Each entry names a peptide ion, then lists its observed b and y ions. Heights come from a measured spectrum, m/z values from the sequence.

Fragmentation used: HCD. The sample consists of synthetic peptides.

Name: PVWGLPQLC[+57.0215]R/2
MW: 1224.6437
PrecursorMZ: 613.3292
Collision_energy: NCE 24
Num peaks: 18
175.119 2 y1
197.128 37 b2
335.150 2 y2
337.176 2 y5++
383.208 15 b3
440.229 20 b4
448.234 2 y3
515.269 34 y8++
553.313 37 b5
564.803 3 y9++
576.292 2 y4
673.345 100 y5
786.429 10 y6
843.451 40 y7
891.509 1 b8
1029.530 85 y8
1051.539 1 b9
1128.598 4 y9

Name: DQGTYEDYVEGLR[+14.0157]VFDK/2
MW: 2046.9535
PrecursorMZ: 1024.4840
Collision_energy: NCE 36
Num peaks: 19
147.113 7 y1
244.093 100 b2
262.140 19 y2
301.114 55 b3
402.162 24 b4
409.208 15 y3
508.277 13 y4
565.225 4 b5
678.393 21 y5
791.477 6 y6
848.499 91 y7
902.941 5 y15++
977.541 88 y8
1076.610 71 y9
1239.673 89 y10
1354.700 70 y11
1483.743 51 y12
1646.806 27 y13
1804.875 12 y15

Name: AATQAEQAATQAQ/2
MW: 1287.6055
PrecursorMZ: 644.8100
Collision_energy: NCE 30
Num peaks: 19
143.081 9 b2
147.076 100 y1
218.114 75 y2
244.129 29 b3
346.172 12 y3
372.188 23 b4
443.225 21 b5
447.220 16 y4
518.257 11 y5
572.267 17 b6
589.294 11 y6
700.326 19 b7
717.353 6 y7
771.363 28 b8
842.400 18 b9
943.448 7 b10
1045.491 3 y10
1071.506 4 b11
1142.544 8 b12

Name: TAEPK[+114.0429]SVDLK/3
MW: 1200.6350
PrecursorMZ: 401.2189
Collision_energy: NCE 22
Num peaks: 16
147.113 10 y1
173.092 59 b2
260.197 62 y2
302.135 25 b3
321.166 8 b5++
364.682 2 b6++
375.224 13 y3
402.235 4 y6++
450.761 100 y7++
471.730 3 b8++
474.292 12 y4
515.282 10 y8++
550.801 12 y9++
561.324 43 y5
641.325 25 b5
900.515 7 y7

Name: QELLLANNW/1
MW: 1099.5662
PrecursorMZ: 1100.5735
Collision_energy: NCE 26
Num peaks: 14
258.108 17 b2
319.140 15 y2
371.193 60 b3
433.183 18 y3
484.277 100 b4
504.220 23 y4
597.361 72 b5
617.304 48 y5
668.398 65 b6
730.388 27 y6
782.441 28 b7
843.472 16 y7
896.484 31 b8
972.515 2 y8

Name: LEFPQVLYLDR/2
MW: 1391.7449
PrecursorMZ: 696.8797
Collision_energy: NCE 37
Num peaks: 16
175.119 44 y1
243.134 88 b2
290.146 7 y2
340.192 1 y5++
390.202 2 b3
403.230 13 y3
487.255 2 b4
502.282 23 y8++
566.293 34 y4
575.816 2 y9++
679.377 60 y5
778.446 66 y6
906.504 37 y7
1003.557 100 y8
1150.625 20 y9
1279.668 3 y10

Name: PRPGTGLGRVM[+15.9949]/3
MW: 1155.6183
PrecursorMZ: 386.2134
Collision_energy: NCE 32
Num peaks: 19
166.053 8 y1
204.621 3 b4++
254.161 43 b2
255.145 2 b5++
265.122 5 y2
283.656 6 b6++
296.168 6 y5++
340.198 1 b7++
408.235 21 b4
421.223 3 y3
446.759 4 b9++
478.244 100 y4
509.283 4 b5
530.290 4 y10++
566.305 58 b6
591.328 14 y5
648.350 17 y6
749.397 2 y7
806.419 3 y8

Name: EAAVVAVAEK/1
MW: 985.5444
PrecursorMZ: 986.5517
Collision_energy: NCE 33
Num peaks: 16
147.113 4 y1
201.087 9 b2
272.124 47 b3
276.155 10 y2
347.193 34 y3
371.193 81 b4
446.261 37 y4
470.261 49 b5
517.298 48 y5
541.298 100 b6
616.366 27 y6
640.366 20 b7
711.404 11 b8
715.435 7 y7
786.472 5 y8
840.446 2 b9

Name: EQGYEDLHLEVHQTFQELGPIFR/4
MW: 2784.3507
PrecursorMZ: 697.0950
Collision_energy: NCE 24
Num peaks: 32
175.119 2 y1
258.108 15 b2
266.666 31 y4++
295.176 19 y5++
322.187 7 y2
351.719 5 y6++
435.271 5 y3
480.269 2 y8++
532.324 49 y4
589.346 100 y5
609.616 4 b15+++
651.011 2 y16+++
652.302 1 b16+++
688.706 11 y17+++
695.317 4 b17+++
702.430 30 y6
725.833 1 b12++
727.048 6 y18+++
736.886 1 y12++
770.062 19 y19+++
824.417 10 y20+++
831.472 20 y7
843.424 84 y21+++
850.941 2 y14++
907.483 5 y15++
913.921 12 b15++
959.531 10 y8
976.013 4 y16++
977.950 1 b16++
1042.471 10 b17++
1106.599 4 y9
1207.647 4 y10